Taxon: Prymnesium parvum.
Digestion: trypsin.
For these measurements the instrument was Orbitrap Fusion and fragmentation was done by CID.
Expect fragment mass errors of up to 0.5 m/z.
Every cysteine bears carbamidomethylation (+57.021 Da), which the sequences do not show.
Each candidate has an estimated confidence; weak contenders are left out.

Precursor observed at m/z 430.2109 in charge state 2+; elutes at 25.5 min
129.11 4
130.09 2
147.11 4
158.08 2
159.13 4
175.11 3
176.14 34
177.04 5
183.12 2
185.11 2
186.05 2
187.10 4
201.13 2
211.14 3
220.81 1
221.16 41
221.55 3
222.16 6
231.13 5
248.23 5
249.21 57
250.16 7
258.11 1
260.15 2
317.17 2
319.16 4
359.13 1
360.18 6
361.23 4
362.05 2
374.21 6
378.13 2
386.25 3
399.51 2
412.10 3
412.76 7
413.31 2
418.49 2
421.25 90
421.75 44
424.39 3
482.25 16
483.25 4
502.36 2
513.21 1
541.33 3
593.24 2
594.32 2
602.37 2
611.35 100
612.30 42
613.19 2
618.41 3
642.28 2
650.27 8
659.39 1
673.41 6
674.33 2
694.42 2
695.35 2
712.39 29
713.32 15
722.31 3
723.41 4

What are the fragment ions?
m/z 611.35: y5
m/z 421.25: parent-18(2+)
m/z 249.21: b2
m/z 221.16: a2
m/z 712.39: y6
m/z 482.25: y4
m/z 360.18: b3-18
m/z 248.23: y2
m/z 147.11: y1
m/z 319.16: y3
m/z 483.25: y4 13C
m/z 129.11: y1-18
m/z 541.33: b4
m/z 694.42: y6-18
m/z 378.13: b3

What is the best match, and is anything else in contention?
FTEYATK, probability 99%

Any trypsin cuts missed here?
Zero.

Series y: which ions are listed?
y1, y2, y3, y4, y5 and y6.

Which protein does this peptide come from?
Calnexin (AB1Y20_007633, A0AB34IVY3), residues 447 to 453.

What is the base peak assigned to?
The ion y5 accounts for m/z 611.35: the last 5 residues (EYATK), charge 1+.